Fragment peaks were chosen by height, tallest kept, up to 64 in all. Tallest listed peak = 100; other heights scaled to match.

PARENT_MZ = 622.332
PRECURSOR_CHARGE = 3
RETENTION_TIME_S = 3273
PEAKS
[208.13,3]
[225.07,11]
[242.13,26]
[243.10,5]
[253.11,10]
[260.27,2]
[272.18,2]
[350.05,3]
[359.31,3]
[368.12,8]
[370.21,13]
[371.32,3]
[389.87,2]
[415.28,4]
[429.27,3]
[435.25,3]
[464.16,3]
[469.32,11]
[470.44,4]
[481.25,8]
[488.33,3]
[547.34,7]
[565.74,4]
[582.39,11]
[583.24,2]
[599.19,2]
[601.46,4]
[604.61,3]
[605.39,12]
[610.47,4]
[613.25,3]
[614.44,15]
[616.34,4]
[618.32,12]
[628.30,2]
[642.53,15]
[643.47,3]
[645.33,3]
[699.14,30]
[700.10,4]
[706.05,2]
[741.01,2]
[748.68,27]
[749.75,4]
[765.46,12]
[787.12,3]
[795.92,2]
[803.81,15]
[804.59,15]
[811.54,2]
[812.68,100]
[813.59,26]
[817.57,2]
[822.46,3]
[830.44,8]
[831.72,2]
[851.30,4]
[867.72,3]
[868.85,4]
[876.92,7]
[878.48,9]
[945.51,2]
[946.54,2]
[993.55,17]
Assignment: IQQVLDDIESVHELAR
Conf.: firm
Modified residues: none | Calculated monoisotopic mass: 1863.9690 Da | Intensity explained: 48% | Cleavages seen: 7 of 15 | Observed mass: 1863.974 Da | Order not fixed by the main ion series: I1-Q2, D6-E9, S10-H12, L14-R16
Peak identities:
* 359.31 = y(3)
* 488.33 = y(4)
* 811.54 = y(7)
* 642.53 = y(11)++
* 699.14 = y(12)++
* 748.68 = y(13)++
* 812.68 = y(14)++
* 242.13 = b(2)
* 370.21 = b(3)
* 469.32 = b(4)
* 582.39 = b(5)
* 225.07 = b(2)-NH3
* 371.32 = b(3) 13C
* 470.44 = b(4) 13C
* 583.24 = b(5) 13C

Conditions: Species: Cutibacterium granulosum DSM 20700. enzyme=trypsin. Instrument and fragmentation method: Orbitrap Fusion Lumos, CID. Fragment tolerance: 0.5 m/z.